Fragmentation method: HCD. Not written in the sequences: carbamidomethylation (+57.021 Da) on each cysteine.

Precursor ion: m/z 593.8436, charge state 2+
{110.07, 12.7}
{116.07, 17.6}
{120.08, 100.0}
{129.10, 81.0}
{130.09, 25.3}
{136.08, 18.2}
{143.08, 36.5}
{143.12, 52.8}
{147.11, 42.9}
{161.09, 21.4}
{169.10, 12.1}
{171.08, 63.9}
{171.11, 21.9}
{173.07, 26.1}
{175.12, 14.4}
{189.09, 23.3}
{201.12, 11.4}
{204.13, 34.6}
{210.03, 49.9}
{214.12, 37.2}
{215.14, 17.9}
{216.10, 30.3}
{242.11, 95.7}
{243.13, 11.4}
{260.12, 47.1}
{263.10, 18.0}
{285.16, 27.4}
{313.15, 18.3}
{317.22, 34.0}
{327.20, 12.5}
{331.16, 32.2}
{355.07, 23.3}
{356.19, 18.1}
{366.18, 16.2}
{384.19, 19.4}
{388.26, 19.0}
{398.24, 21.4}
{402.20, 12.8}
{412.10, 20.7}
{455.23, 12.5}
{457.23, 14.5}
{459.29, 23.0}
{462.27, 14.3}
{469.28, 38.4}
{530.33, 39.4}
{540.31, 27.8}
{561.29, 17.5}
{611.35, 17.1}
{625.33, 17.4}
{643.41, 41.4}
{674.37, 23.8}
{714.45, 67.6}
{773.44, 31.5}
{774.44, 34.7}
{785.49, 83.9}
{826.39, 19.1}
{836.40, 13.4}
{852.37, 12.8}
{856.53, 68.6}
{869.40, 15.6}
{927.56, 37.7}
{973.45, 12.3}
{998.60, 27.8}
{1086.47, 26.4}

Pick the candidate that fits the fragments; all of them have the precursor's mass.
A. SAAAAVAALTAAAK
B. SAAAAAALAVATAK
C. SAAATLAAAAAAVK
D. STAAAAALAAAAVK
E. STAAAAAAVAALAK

STAAAAALAAAAVK, candidate D. In terms of matched b and y ions, the counts are 1 for A, 1 for B, 7 for C, 15 for D and 11 for E.

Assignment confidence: 0.99
Peaks accounted for: 147.11 is y1 | 317.22 is y3 | 388.26 is y4 | 459.29 is y5 | 530.33 is y6 | 643.41 is y7 | 714.45 is y8 | 785.49 is y9 | 856.53 is y10 | 927.56 is y11 | 998.60 is y12 | 189.09 is b2 | 260.12 is b3 | 331.16 is b4 | 402.20 is b5 | 129.10 is y1-H2O | 130.09 is y1-NH3 | 171.08 is b2-H2O | 242.11 is b3-H2O | 313.15 is b4-H2O | 384.19 is b5-H2O | 455.23 is b6-H2O | 161.09 is a2 | 143.08 is AA internal | 143.12 is AV-CO internal | 171.11 is AV internal | 214.12 is AAA internal | 285.16 is AAAA internal | 327.20 is AAAL internal